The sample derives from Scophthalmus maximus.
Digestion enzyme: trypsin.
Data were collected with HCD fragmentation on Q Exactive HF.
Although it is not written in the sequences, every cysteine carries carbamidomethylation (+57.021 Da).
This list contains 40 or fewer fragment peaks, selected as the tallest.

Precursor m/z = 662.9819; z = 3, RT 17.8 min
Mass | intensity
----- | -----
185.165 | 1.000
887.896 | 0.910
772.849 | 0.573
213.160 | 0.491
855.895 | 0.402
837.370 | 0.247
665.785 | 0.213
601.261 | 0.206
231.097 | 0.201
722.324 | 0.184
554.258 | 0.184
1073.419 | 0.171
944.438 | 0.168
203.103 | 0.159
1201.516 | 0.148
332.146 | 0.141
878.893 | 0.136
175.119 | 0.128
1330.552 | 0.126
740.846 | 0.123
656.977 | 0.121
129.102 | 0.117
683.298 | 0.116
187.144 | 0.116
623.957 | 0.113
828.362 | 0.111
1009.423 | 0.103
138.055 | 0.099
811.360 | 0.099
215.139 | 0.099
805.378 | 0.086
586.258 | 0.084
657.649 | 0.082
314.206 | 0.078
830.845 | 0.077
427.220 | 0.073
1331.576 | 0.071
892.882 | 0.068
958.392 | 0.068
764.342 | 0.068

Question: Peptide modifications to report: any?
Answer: Yes, it bears oxidation on M10.

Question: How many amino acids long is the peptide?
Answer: Residue count: 16.

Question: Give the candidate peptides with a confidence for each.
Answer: VLTETIEKDM[+15.9949]QESYER - 0.99

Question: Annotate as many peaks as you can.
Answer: y_1 = 175.119, y_4 = 554.258, y_5 = 683.298, y_6 = 811.360, y_7 = 958.392, y_8 = 1073.419, y_9 = 1201.516, y_9++ = 601.261, y_10 = 1330.552, y_10++ = 665.785, y_11++ = 722.324, y_12++ = 772.849, y_13++ = 837.370, y_14++ = 887.896, y_15++ = 944.438, b_2 = 213.160, b_3 = 314.206, y_8-CH4SO = 1009.423, y_12-CH4SO++ = 740.846, y_12-NH3++ = 764.342, y_13-H2O++ = 828.362, y_14-CH4SO++ = 855.895, y_14-H2O++ = 878.893, a_2 = 185.165, precursor-H2O+++ = 656.977, internal LT-CO = 187.144, internal TE-CO = 203.103, internal LT = 215.139, internal TE = 231.097, internal TET = 332.146